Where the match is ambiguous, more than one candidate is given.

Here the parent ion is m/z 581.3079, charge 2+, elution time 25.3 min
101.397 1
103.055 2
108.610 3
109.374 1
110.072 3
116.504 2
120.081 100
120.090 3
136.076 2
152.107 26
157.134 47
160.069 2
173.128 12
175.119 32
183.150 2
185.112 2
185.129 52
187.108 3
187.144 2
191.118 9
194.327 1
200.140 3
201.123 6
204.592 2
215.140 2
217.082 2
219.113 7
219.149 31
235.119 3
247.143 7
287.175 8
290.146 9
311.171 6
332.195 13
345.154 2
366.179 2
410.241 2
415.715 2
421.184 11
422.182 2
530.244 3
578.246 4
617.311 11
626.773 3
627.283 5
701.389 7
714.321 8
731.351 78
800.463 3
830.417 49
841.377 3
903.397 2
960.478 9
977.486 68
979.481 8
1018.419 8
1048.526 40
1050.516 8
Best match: IAFVNK[+68.0262]MDR
Match confidence: 0.99
Calculated mass: 1160.6012 Da
Precursor error: +0.0 ppm
Intensity explained: 78%
Bond coverage: 8 of 8
Protein match: Elongation factor G (fusA, P0A6N0)
Protein positions: 138-146
Taxon: Escherichia coli
Observed mass: 1160.601 Da
Stretches of unproven order: none
Fragment assignments: 120.081 is immonium F, 157.134 is a2, 175.119 is y1, 185.129 is b2, 191.118 is int(AF-CO), 219.113 is int(AF), 219.149 is int(FV-CO), 247.143 is int(FV), 290.146 is y2, 311.171 is int(NK[+68.0262]), 332.195 is b3, 366.179 is y5 2+, 410.241 is int(VNK[+68.0262]), 415.715 is y6 2+, 421.184 is y3, 617.311 is y4, 714.321 is y5-NH3, 731.351 is y5, 830.417 is y6, 977.486 is y7, 1048.526 is y8

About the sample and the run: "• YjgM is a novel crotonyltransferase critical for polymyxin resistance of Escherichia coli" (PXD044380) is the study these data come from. The analysed material came from Escherichia coli. Experimental condition: material: whole-cell protein; genotype: wild type; extract: crotonyl-lysine peptide enrichment. Peptides were produced with trypsin as the protease. Instrument and fragmentation method: Q Exactive, HCD.